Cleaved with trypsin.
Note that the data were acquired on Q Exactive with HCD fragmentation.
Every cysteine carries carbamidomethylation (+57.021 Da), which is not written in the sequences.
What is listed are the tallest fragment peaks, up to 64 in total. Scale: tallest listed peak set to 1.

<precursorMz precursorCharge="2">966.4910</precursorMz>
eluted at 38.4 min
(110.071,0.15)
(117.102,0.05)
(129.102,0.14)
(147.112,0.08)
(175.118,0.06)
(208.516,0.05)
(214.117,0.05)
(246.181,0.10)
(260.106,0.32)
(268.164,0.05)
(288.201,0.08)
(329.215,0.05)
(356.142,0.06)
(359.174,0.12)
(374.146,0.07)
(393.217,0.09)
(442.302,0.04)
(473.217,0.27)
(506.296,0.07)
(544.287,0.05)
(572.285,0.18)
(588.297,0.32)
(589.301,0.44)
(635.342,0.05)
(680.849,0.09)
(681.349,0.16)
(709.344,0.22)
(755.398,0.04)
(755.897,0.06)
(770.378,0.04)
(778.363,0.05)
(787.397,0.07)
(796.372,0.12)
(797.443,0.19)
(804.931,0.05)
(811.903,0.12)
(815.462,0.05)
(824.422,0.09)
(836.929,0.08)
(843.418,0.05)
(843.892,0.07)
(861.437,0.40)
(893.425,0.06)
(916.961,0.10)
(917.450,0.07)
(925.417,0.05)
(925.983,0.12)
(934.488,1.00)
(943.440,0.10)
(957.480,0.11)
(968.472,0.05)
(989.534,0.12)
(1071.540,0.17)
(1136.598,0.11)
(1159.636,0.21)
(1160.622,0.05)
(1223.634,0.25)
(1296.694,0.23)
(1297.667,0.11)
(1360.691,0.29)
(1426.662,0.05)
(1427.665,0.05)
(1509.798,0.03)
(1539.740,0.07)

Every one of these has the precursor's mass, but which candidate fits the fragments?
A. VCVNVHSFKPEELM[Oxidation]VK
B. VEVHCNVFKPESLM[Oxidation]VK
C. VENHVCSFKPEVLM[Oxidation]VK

A, i.e. VCVNVHSFKPEELM[Oxidation]VK. The b and y ions that match come to 27 for A, 10 for B and 10 for C.

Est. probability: 99%
Ions assigned: {"110.07": "immonium H", "129.10": "y1-H2O+", "147.11": "y1+", "214.12": "internal VN", "246.18": "y2+", "260.11": "b2+", "329.22": "y3-CH4SO+", "356.14": "internal PEE", "359.17": "b3+", "374.15": "internal CVN", "393.22": "y3+", "442.30": "y4-CH4SO+", "473.22": "b4+", "506.30": "y4+", "544.29": "a5+", "572.29": "b5+", "635.34": "y5+", "680.85": "y11++", "681.35": "a6+", "709.34": "b6+", "770.38": "b13++", "778.36": "b7-H2O+", "787.40": "y13++", "796.37": "b7+", "797.44": "y7-CH4SO+", "836.93": "y14++", "843.42": "y7-H2O+", "843.89": "b14++", "861.44": "y7+", "893.43": "b15++", "916.96": "y15++", "934.49": "parent-CH4SO++", "943.44": "b8+", "957.48": "parent-H2O++", "989.53": "y8+", "1071.54": "b9+", "1136.60": "y9+", "1159.64": "y10-CH4SO+", "1223.63": "y10+", "1296.69": "y11-CH4SO+", "1360.69": "y11+", "1426.66": "b12+", "1427.67": "b12+ 13C", "1509.80": "y13-CH4SO+", "1539.74": "b13+"}